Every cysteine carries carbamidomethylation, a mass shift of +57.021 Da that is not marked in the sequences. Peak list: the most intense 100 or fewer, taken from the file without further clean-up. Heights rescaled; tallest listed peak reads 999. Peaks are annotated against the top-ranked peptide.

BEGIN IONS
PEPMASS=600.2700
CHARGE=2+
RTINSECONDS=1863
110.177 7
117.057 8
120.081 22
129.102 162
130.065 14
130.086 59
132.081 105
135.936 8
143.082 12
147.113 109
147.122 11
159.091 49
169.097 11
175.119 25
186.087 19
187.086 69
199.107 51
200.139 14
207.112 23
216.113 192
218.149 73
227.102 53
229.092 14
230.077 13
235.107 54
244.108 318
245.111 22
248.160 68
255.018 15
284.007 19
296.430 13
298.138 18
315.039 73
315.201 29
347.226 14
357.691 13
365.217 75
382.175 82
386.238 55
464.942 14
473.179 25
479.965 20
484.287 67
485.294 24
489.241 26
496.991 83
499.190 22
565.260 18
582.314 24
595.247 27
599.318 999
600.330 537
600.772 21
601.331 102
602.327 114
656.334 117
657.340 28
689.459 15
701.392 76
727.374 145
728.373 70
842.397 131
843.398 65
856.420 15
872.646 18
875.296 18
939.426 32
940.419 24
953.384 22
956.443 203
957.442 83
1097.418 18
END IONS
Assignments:
mz,ion
244.108,b2
956.443,y9
216.113,a2
129.102,y1-H2O
727.374,y7
842.397,y8
656.334,y6
147.113,y1
957.442,y9 isotope
728.373,y7 isotope
248.160,y2
484.287,y4
843.398,y8 isotope
130.086,y1-NH3
159.091,immonium W
939.426,y9-NH3
657.340,y6 isotope
473.179,b4
485.294,y4 isotope
245.111,b2 isotope
347.226,y3
230.077,internal ND
Peptide call: GWNDAGDHVTK
Match probability: 90%
Mods: none
Formula: C51H74N16O18
Calculated monoisotopic mass: 1198.5367 Da
Precursor mass error: -9.4 ppm
Share of listed intensity explained: 38%
Cleavages seen: 8 of 10
From protein: Glutamyl aminopeptidase (ENPEP, Q07075)
Location: 732-742
Species: Homo sapiens
Observed mass: 1198.525 Da
Order taken from the database: G1-W2, G6-D7

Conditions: Material from Homo sapiens was analysed. Fragment ions were generated by HCD.